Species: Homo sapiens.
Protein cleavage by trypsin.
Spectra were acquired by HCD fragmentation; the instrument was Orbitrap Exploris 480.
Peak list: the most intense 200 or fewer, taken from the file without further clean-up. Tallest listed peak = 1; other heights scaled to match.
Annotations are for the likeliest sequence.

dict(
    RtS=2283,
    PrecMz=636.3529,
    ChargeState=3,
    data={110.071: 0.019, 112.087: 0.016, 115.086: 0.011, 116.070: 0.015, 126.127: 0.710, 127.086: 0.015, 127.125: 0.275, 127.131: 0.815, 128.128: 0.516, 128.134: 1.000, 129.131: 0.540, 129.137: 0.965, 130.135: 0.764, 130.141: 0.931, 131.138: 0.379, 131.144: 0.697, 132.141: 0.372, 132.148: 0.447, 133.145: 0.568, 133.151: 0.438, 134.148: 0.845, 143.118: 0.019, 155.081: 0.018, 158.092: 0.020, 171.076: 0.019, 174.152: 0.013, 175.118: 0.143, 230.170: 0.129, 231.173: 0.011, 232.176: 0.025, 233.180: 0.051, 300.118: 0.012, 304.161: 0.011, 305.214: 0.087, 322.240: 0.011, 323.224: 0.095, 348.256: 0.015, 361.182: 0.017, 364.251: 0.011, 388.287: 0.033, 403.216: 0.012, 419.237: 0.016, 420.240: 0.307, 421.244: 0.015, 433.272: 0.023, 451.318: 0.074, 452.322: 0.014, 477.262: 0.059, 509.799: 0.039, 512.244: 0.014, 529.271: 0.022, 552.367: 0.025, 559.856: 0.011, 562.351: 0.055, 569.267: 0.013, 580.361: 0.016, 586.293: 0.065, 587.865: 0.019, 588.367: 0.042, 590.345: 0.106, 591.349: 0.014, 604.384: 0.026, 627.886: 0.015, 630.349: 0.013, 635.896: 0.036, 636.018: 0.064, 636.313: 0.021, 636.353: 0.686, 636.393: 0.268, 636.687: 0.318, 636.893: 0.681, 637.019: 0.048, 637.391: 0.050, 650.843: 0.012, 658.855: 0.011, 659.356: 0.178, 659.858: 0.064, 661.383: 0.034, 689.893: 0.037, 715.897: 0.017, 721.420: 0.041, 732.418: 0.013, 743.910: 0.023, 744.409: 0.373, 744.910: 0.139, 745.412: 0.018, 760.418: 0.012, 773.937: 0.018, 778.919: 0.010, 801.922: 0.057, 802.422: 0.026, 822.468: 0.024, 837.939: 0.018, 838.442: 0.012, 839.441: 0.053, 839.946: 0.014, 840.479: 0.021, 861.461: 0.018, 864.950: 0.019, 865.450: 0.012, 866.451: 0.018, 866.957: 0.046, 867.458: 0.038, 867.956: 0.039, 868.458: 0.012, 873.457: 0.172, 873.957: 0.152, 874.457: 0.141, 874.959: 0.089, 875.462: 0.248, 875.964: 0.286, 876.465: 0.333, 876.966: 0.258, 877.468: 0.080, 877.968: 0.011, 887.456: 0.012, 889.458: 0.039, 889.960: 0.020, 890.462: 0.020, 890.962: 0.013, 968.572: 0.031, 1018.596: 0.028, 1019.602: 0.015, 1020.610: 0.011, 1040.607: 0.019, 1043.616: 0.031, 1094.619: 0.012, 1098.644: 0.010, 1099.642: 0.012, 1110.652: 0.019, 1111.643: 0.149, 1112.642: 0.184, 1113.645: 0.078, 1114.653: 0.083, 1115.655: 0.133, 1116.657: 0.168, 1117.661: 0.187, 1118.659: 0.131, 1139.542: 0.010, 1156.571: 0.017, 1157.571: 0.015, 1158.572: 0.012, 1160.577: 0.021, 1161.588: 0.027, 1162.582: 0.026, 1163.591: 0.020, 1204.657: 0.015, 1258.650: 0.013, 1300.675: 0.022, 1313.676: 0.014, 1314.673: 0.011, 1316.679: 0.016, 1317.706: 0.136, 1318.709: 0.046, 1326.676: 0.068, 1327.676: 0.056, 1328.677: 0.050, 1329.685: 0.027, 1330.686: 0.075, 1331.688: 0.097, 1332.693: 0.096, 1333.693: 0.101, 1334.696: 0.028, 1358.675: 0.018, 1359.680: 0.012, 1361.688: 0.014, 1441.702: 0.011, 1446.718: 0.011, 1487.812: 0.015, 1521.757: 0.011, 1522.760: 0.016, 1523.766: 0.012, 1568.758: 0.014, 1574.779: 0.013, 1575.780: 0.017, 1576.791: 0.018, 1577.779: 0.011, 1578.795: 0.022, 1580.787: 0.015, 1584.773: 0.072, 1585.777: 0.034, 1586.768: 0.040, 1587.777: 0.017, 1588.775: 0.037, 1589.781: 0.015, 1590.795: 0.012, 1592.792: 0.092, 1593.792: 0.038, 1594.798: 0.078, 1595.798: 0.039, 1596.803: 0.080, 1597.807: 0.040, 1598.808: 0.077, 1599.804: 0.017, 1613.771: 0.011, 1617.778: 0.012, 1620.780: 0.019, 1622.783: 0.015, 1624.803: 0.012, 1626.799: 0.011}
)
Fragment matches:
451.318	y1
715.897	y7^2
1487.812	y8
744.409	y8^2
420.240	b1
477.262	b2
630.349	precursor-H2O^3
636.353	precursor^3
110.071	imm. H
305.214	cleaved tag
126.127	reporter
127.125	reporter
127.131	reporter
128.128	reporter
128.134	reporter
129.131	reporter
129.137	reporter
130.135	reporter
130.141	reporter
131.138	reporter
131.144	reporter
132.141	reporter
132.148	reporter
133.145	reporter
133.151	reporter
134.148	reporter
421.244	b1 M+1
452.322	y1 M+1
636.687	precursor^3 M+1
637.019	precursor^3 M+2
744.910	y8^2 M+1
745.412	y8^2 M+2
Likeliest peptide: (+304.21)-DGC(+47.98)TK(+304.21)HTGK(+304.21)
Assignment confidence: highly likely
Alternative assignments: none
PTMs: a TMTpro tag on the N-terminus, trioxidation on C3, a TMTpro tag on K5 and a TMTpro tag on K9
Theoretical neutral mass: 1906.0400 Da
Error: -1.6 ppm
Explained intensity: 60%
Backbone bonds with an ion: 3 of 8
Protein match: Collagen alpha-1(II) chain (COL2A1, P02458)
Neutral mass: 1906.037 Da